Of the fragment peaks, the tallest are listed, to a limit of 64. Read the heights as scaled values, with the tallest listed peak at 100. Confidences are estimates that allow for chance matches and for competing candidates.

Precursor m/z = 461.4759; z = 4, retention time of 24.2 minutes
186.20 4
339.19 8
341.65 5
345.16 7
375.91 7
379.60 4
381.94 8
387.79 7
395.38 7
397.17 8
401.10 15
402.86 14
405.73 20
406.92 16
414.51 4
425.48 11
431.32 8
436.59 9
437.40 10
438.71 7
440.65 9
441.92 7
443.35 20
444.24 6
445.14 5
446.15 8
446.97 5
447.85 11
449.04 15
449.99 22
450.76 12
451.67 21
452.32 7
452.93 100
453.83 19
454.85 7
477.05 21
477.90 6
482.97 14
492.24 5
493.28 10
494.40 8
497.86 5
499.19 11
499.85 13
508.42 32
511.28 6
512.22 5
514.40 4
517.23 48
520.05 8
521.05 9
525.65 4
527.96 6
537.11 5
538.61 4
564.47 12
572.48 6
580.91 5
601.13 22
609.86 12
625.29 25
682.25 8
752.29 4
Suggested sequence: K(+6)FDPMGQQTC(cam)SAHPAR(+6) (near certain)
Mods: a heavy SILAC label on K1, carbamidomethylation on C10 and a heavy SILAC label on R16
Molecular formula: C64[13C]12H119N25O24S2
Calculated monoisotopic mass: 1841.8704 Da
Explained intensity: 36%
Cleavages seen: 7 of 15
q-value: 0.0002
From protein: H/ACA ribonucleoprotein complex subunit 3 (Nop10, Q9CQS2)
Protein's organism: Mus musculus
Precursor neutral mass: 1841.874 Da
Order not fixed by the main ion series: K1-D3, P4-M5, C10-H13, P14-R16
Explained peaks: 452.93 y8²⁺; 517.23 y9²⁺; 508.42 y9-H2O²⁺; 625.29 b5; 405.73 b7²⁺; 402.86 y7²⁺; 609.86 y11²⁺; 499.19 b13³⁺; 397.17 b3; 682.25 b6

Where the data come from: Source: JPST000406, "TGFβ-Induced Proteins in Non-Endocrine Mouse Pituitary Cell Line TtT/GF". Sample source (organism): Mus musculus. Conditions of this sample: strain: TtT/GF; material: cultured cells; silac mix: vehicle (light) and TGFβ (heavy); fraction: fraction 23. Peptides were produced with trypsin as the protease. The measurements were made on LTQ Orbitrap. Fragment tolerance: 0.5 m/z.